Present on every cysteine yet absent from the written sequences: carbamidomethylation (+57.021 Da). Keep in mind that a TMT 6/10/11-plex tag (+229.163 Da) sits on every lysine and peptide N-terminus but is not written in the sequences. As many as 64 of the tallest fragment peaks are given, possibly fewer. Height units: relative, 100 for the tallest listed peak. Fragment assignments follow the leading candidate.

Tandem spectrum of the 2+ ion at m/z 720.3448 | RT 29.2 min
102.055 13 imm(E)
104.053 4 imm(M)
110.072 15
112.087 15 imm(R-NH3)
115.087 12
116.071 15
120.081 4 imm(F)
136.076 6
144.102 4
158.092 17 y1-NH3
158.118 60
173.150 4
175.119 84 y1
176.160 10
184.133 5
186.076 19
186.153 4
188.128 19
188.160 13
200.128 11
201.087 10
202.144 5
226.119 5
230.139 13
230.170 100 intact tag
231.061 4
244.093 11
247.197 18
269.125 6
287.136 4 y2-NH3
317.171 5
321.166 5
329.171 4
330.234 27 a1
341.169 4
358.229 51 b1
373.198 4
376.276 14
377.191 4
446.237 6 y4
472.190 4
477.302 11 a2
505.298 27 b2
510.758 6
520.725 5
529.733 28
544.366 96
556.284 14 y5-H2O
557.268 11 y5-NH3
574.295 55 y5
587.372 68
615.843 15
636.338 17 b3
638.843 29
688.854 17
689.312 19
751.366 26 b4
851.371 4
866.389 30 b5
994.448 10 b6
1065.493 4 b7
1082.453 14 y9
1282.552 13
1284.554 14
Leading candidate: QFMDDQAAER - very strong
PTMs: only the fixed ones
Formula: C57[13C]4H95N16[15N]O21S
Precursor mass error: +2.6 ppm
Backbone bonds with an ion: 8 of 9
Protein match: Pericentrin (Pcnt, P48725)
Species: Mus musculus
Precursor neutral mass: 1438.675 Da
Residues whose order the peaks leave open: A8-E9

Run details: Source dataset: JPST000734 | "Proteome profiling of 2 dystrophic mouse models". The sample material stems from Mus musculus. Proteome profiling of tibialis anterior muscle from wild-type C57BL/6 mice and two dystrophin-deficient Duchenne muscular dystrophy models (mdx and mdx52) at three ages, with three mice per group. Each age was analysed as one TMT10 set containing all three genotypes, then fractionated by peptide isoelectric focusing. Conditions of this sample: strain: C57BL/6 background; material: tibialis anterior muscle; health: mixed: healthy and Duchenne muscular dystrophy models; time: 80 weeks of age; multiplexed genotypes: wild type, mdx, mdx52 (3 mice each); fraction: IEF fraction 17. The proteins were cleaved with trypsin. Mass spectrometer: Q Exactive. Fragmentation method: HCD.